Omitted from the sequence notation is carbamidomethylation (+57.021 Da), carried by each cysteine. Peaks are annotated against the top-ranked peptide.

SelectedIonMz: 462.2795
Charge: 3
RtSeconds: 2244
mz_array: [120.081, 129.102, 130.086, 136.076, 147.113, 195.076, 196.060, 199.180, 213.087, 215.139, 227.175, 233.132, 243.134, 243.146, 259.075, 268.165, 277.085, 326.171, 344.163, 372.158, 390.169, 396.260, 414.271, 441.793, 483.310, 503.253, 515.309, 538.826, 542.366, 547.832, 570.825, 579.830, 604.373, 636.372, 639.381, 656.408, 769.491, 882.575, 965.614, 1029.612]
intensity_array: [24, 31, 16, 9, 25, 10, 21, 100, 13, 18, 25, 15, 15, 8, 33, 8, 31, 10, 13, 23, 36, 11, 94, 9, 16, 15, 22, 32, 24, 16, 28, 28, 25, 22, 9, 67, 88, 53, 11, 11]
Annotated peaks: 147.113 y1 | 414.271 y4 | 542.366 y5 | 656.408 y6 | 769.491 y7 | 882.575 y8 | 441.793 y8(2+) | 1029.612 y9 | 515.309 y9(2+) | 579.830 y10(2+) | 636.372 y11(2+) | 227.175 b2 | 503.253 b4 | 129.102 y1-H2O | 130.086 y1-NH3 | 396.260 y4-H2O | 639.381 y6-NH3 | 965.614 y9-CH4SO | 483.310 y9-CH4SO(2+) | 547.832 y10-CH4SO(2+) | 570.825 y10-H2O(2+) | 604.373 y11-CH4SO(2+) | 199.180 a2 | 215.139 int. LE-CO | 243.134 int. LE | 243.146 int. NK | 259.075 int. EM[Oxidation]-H2O | 268.165 int. PGL | 277.085 int. EM[Oxidation] | 372.158 int. LEM[Oxidation]-H2O | 390.169 int. LEM[Oxidation]
Peptide: LLEM[Oxidation]ILNKPGLK
Reliability: firm
Alternatives: none found
Modified residues: oxidation on M4 | Theoretical neutral mass: 1383.8160 Da | Precursor error: +0.5 ppm | Explained intensity: 86% | Backbone bonds with an ion: 9 of 11 | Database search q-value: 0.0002 | From protein: Aldo-keto reductase family 1 member C2 (AKR1C2, P52895) | Organism: Homo sapiens | Precursor neutral mass: 1383.817 Da

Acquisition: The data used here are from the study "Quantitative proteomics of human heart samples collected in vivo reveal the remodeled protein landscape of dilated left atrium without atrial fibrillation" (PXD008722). Derived from Homo sapiens. Sample conditions: material: right atrium biopsy; clinical group: mitral valve regurgitation; fraction: 6. Digestion of the proteins employed trypsin. Fragmentation: HCD; instrument: Q Exactive.